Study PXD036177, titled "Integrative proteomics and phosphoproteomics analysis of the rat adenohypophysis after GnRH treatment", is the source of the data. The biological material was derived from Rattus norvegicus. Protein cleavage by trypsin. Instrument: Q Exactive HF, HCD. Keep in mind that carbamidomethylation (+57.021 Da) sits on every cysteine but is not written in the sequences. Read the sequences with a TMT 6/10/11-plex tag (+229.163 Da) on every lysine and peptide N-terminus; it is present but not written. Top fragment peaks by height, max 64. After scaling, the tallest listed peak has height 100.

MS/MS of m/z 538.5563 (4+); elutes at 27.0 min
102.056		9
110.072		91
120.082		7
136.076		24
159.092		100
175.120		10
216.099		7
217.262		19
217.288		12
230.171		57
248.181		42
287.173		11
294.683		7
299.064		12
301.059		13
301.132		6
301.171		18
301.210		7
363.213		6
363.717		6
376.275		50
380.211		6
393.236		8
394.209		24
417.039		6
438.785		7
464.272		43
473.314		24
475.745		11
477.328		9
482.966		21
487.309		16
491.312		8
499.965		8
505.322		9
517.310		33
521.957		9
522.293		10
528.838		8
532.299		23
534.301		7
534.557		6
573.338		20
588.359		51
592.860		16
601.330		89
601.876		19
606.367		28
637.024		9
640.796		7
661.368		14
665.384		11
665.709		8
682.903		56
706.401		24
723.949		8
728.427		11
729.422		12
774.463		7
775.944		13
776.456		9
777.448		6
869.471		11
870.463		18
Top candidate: YAHWYQQKPDK, secure
Modified residues: only the fixed ones; Molecular formula: C93[13C]12H154N21[15N]3O24; Monoisotopic mass: 2150.1881 Da; Precursor error: +3.7 ppm; Bond coverage: 9 of 10; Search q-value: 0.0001; From protein: Ig-like domain-containing protein (A0ABK0LF01); Species: Rattus norvegicus; Observed mass: 2150.196 Da
Peak annotations:
102.056		9 unassigned
110.072		91 Imm-H
120.082		7 unassigned
136.076		24 Imm-Y
159.092		100 Imm-W
175.120		10 unassigned
216.099		7 unassigned
217.262		19 unassigned
217.288		12 unassigned
230.171		57 tag ion
248.181		42 unassigned
287.173		11 unassigned
294.683		7 y_3²⁺
299.064		12 unassigned
301.059		13 unassigned
301.132		6 unassigned
301.171		18 b_3²⁺
301.210		7 unassigned
363.213		6 unassigned
363.717		6 unassigned
376.275		50 y_1
380.211		6 unassigned
393.236		8 b_1
394.209		24 b_4²⁺
417.039		6 unassigned
438.785		7 unassigned
464.272		43 b_2
473.314		24 y_4²⁺
475.745		11 b_5²⁺
477.328		9 unassigned
482.966		21 unassigned
487.309		16 unassigned
491.312		8 y_2
499.965		8 unassigned
505.322		9 unassigned
517.310		33 unassigned
521.957		9 b_8³⁺
522.293		10 b_8³⁺ 13C
528.838		8 unassigned
532.299		23 unassigned
534.301		7 prec-NH3⁴⁺
534.557		6 prec-NH3⁴⁺ 13C
573.338		20 a_3
588.359		51 y_3
592.860		16 y_6-NH3²⁺
601.330		89 b_3
601.876		19 unassigned
606.367		28 unassigned
637.024		9 unassigned
640.796		7 unassigned
661.368		14 unassigned
665.384		11 unassigned
665.709		8 unassigned
682.903		56 y_7²⁺
706.401		24 unassigned
723.949		8 unassigned
728.427		11 unassigned
729.422		12 unassigned
774.463		7 unassigned
775.944		13 y_8²⁺
776.456		9 unassigned
777.448		6 internal-YQQK
869.471		11 unassigned
870.463		18 unassigned